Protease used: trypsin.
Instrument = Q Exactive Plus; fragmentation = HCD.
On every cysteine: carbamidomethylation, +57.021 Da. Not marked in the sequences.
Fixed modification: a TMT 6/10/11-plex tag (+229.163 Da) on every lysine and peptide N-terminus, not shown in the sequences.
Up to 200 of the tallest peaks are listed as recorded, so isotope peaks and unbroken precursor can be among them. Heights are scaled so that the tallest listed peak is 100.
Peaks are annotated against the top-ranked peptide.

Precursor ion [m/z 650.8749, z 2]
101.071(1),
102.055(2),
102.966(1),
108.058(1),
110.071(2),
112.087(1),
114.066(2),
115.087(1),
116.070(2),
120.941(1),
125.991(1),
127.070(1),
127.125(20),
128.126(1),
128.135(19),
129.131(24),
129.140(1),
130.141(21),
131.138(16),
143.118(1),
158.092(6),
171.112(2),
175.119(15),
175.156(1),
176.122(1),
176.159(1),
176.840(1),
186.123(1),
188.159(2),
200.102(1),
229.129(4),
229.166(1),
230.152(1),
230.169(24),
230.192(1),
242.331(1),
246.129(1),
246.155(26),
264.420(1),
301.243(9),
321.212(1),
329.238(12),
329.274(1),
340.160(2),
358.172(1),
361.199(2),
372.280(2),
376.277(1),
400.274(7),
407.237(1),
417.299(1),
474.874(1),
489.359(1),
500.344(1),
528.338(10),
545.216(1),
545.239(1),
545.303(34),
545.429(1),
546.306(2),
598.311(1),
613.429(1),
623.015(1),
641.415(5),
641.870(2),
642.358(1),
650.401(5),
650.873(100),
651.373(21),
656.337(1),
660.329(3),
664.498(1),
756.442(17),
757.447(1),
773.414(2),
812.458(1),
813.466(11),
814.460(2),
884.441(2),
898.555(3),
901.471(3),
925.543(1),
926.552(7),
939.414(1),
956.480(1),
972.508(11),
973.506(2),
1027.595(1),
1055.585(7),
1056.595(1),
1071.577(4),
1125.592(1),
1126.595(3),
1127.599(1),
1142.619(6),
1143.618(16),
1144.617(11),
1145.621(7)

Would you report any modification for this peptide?
No modifications to list.

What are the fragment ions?
175.12 is y1 +R, 246.16 is y2 +A, 545.30 is y5 +GLE, 660.33 is y6 +D, 773.41 is y7 +L, 901.47 is y8 +Q, 972.51 is y9 +A, 329.24 is b1 +V, 400.27 is b2 +A, 528.34 is b3 +Q, 641.42 is b4 +L, 756.44 is b5 +D, 813.47 is b6 +G, 926.55 is b7 +L, 1055.59 is b8 +E, 158.09 is y1-NH3, 229.13 is y2-NH3, 358.17 is y3-NH3, 884.44 is y8-NH3, 301.24 is a1, 372.28 is a2, 898.56 is a7, 1027.60 is a8, 641.87 is p-H2O²⁺, 642.36 is p-NH3²⁺, 650.87 is p²⁺, 143.12 is int. GL-CO, 171.11 is int. GL, 200.10 is int. AQ, 101.07 is imm(Q), 102.06 is imm(E), 112.09 is imm(R-NH3), 230.17 is whole tag, 127.13 is reporter, 128.13 is reporter, 128.14 is reporter, 129.13 is reporter, 129.14 is reporter, 130.14 is reporter, 131.14 is reporter, 176.12 is y1 M+1, 546.31 is y5 M+1, 651.37 is p²⁺ M+1, 757.45 is b5 M+1, 973.51 is y9 M+1, 1056.60 is b8 M+1

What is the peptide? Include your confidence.
VAQLDGLEAR
How sure: 99%
Runners-up: none

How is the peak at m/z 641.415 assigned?
m/z 641.415 is labelled b4, which refers to the first 4 residues (VAQL), charge 1+.

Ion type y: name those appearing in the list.
y1, y2, y5, y6, y7, y8 and y9.

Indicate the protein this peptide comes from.
Laminin, beta 2 (laminin S) (LAMB2, A0A8V0ZKB2), residues 1764 to 1773; number of other genes with the same peptide: 2.

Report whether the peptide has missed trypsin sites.
None were missed.